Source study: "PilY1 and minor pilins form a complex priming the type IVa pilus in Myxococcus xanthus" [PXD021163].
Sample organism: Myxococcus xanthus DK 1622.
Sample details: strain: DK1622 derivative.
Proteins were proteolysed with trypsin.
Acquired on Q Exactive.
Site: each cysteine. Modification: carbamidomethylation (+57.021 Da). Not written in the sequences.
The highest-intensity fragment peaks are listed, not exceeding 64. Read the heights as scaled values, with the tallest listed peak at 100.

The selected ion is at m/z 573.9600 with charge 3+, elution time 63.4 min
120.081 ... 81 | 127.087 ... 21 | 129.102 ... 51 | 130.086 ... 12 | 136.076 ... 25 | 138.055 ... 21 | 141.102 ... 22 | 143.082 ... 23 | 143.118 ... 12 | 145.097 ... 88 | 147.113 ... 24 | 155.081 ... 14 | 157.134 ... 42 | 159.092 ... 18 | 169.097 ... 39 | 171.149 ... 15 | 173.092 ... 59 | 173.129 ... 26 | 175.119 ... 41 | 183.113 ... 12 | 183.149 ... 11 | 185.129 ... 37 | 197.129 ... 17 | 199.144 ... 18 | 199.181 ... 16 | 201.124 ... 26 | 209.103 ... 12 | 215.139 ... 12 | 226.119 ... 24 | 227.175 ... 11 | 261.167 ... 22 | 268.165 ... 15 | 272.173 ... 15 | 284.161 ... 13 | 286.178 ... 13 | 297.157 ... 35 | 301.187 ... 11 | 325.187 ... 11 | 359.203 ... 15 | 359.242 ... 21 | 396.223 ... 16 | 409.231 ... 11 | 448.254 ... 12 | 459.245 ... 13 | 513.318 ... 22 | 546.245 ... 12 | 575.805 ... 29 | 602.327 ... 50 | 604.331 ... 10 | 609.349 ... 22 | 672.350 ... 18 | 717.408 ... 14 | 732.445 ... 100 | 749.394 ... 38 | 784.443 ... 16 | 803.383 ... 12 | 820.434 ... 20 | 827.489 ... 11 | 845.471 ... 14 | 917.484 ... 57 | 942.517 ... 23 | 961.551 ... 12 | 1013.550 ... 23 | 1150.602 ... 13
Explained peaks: 120.081 Imm-F, 175.119 y(1), 226.119 b(2)-NH3, 359.242 y(3), 459.245 y(9) 2+, 602.327 y(6), 672.350 b(6), 749.394 y(7), 803.383 b(7), 820.434 y(8), 917.484 y(9)
Peptide: NKFPQGMPAFGADALR
Est. probability: 90%
Other candidates: none
Chemical formula: C77H118N22O21S
Order taken from the database: N1-G6, G11-D13, A14-L15